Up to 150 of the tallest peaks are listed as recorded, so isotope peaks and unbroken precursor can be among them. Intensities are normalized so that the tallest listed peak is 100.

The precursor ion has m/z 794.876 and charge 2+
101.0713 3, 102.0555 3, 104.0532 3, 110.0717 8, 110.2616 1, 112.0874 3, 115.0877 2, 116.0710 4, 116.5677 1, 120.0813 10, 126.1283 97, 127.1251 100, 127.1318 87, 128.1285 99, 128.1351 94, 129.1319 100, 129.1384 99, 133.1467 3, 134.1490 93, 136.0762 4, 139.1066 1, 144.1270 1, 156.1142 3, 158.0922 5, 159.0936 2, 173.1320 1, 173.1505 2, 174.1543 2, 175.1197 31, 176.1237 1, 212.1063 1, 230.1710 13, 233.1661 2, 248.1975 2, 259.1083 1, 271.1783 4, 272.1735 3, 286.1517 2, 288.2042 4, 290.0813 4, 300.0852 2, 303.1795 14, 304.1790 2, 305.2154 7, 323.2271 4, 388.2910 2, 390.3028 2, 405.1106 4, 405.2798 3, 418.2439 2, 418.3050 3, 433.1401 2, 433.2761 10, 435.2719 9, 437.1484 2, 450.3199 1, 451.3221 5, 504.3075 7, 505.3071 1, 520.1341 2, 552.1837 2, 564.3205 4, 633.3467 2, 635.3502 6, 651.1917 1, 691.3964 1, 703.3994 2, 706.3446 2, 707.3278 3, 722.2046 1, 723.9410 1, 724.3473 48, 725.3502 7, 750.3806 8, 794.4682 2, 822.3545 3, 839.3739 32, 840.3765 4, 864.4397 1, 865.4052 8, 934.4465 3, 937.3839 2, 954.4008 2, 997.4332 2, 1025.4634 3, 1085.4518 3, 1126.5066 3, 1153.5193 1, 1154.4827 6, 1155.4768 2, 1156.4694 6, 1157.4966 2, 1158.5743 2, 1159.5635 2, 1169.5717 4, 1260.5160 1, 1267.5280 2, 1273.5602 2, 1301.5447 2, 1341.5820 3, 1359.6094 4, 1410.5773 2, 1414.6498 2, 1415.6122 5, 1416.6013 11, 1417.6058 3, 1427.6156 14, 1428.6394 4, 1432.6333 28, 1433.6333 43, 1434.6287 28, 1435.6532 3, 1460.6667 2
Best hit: [TMTpro]-QAMDDC[Carbamidomethyl]EFLR
ID confidence: 99%
Mods: a TMTpro tag on the N-terminus and carbamidomethylation on C6
Molecular formula: C60[13C]7H106N16[15N]2O22S2
Share of listed intensity explained: 79%
Bonds covered: 9 of 9
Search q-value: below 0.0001
Species: Mus musculus
Observed mass: 1587.737 Da
Stretches of unproven order: none
Fragment annotation: 129.13 -> tag reporter, 127.13 -> tag reporter, 129.14 -> tag reporter, 128.13 -> tag reporter, 126.13 -> tag reporter, 128.14 -> tag reporter, 134.15 -> tag reporter, 127.13 -> tag reporter, 724.35 -> y5, 839.37 -> y6, 175.12 -> y1, 120.08 -> imm(F), 433.28 -> b1, 435.27 -> y3, 865.41 -> b5, 750.38 -> b4, 305.22 -> tag ion, 725.35 -> y5 isotope, 504.31 -> b2, 1154.48 -> b7, 1156.47 -> y9, 635.35 -> b3, 158.09 -> y1-NH3, 840.38 -> y6 isotope, 290.08 -> int(C[Carbamidomethyl]E), 271.18 -> y2-NH3, 288.20 -> y2, 405.11 -> int(DC[Carbamidomethyl]E), 564.32 -> y4, 133.15 -> tag reporter, 405.28 -> a1, 112.09 -> imm(R-NH3), 1085.45 -> y8, 102.06 -> imm(E), 707.33 -> y5-NH3, 822.35 -> y6-NH3, 104.05 -> imm(M), 101.07 -> imm(Q), 1414.65 -> b9, 1155.48 -> b7 isotope, 437.15 -> int(C[Carbamidomethyl]EF), 937.38 -> y7-NH3, 954.40 -> y7, 418.24 -> y3-NH3, 433.14 -> int(AMDD), 520.13 -> int(DDC[Carbamidomethyl]E), 1301.54 -> b8, 159.09 -> y1-NH3 isotope, 1273.56 -> a8, 706.34 -> y5-H2O, 505.31 -> b2 isotope, 176.12 -> y1 isotope

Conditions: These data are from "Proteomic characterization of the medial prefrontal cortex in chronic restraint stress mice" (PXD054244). The sample originates from Mus musculus. Sample conditions: material: medial prefrontal cortex. Proteolytic enzyme: trypsin. The mass spectrometer used for acquisition was Orbitrap Fusion Lumos.